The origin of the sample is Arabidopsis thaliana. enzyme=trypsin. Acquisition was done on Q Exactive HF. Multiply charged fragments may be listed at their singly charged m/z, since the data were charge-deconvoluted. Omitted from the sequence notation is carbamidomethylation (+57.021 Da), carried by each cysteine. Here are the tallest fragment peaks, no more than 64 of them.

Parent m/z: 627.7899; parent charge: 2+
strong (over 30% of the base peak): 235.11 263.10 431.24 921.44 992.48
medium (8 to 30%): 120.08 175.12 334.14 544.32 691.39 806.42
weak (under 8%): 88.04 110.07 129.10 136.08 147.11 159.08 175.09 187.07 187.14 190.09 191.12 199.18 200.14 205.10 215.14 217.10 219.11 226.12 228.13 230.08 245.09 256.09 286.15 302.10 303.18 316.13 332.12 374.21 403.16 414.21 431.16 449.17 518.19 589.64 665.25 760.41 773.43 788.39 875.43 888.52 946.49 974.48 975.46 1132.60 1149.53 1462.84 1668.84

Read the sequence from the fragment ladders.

Taking the precursor at m/z 627.7899 with its charge of 2+, we get a neutral mass of 1253.565 Da.

The y series is read from the C-terminus and starts from water plus a proton (19.018):
y1 175.12: +156.10 = R
y2 303.18: +128.06 = Q
y3 374.21: +71.03 = A
y4 431.24: +57.03 = G
y5 544.32: +113.08 = L/I
y6 691.39: +147.07 = F
y7 806.42: +115.03 = a mass that would fit D
y8 921.44: +115.02 = D
y9 992.48: +71.04 = A
From the final y ion to the full peptide (MH+): 262.09 = maybe D + F, or M + M; order not shown

b ions read from the N-terminal end; the starting point is a proton (1.007):
b2 263.10: +262.09 = maybe D + F, or M + M; order not shown
b3 334.14: +71.04 = A
b4 449.17: +115.03 = D

Result: <gap 262.09>AD<gap 115.03>FLGAQR, incomplete where a mass is shown. L = Leu or Ile.

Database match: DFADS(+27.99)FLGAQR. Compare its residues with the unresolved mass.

- DF: calculated 262.095, observed 262.09
- S(+27.99): calculated 115.027, observed 115.03
Whole peptide: calculated 1253.568 Da, measured 1253.565.

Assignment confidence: 90%
Peak identities: 175.12 = y1+ +R | 303.18 = y2+ +Q | 374.21 = y3+ +A | 431.24 = y4+ +G | 544.32 = y5+ +L | 691.39 = y6+ +F | 806.42 = y7+ +S(+27.99) | 921.44 = y8+ +D | 992.48 = y9+ +A | 263.10 = b2+ +DF | 334.14 = b3+ +A | 449.17 = b4+ +D | 286.15 = y2-NH3+ | 414.21 = y4-NH3+ | 975.46 = y9-NH3+ | 245.09 = b2-H2O+ | 316.13 = b3-H2O+ | 88.04 = a1+ | 235.11 = a2+ | 159.08 = int(AD-CO) | 187.07 = int(AD) | 191.12 = int(FA-CO) | 219.11 = int(FA) | 302.10 = int(ADS(+27.99)) | 120.08 = imm. F